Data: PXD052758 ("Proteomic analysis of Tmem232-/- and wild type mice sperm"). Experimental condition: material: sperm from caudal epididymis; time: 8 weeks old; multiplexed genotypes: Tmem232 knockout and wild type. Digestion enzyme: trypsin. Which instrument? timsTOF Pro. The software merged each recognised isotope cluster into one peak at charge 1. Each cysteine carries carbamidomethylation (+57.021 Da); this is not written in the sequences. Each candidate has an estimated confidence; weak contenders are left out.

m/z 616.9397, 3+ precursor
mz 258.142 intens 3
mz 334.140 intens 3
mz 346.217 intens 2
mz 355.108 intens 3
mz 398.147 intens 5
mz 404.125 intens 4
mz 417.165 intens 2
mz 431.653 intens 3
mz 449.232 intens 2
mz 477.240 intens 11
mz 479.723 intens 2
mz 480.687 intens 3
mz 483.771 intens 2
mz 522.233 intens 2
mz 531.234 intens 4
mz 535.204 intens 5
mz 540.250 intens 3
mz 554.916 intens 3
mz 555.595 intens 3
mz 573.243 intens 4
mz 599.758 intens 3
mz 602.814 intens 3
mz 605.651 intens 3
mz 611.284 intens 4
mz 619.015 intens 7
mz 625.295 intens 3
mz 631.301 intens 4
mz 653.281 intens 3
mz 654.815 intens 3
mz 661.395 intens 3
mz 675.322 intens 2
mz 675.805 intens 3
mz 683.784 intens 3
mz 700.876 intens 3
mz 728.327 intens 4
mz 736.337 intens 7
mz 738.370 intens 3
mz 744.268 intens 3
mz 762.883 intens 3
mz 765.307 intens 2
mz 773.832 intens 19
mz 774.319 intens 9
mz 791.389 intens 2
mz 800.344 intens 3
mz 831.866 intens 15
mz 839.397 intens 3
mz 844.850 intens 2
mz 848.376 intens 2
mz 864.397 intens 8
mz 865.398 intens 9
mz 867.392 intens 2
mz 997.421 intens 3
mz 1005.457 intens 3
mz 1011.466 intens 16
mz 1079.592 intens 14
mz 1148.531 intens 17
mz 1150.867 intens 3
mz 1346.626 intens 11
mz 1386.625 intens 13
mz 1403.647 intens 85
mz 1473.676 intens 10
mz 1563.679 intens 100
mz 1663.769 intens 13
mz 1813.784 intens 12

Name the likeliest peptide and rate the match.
{"GEVCGPTHFQCVSTNR": 0.99}

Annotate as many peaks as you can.
y13: 1563.68
y12: 1403.65
y13-NH3++: 773.83
y9: 1148.53
y8: 1011.47
y12-NH3: 1386.63
y11: 1346.63
y4: 477.24
y7: 864.40
y6: 736.34
y10++: 625.30
y14+++: 554.92
a3: 258.14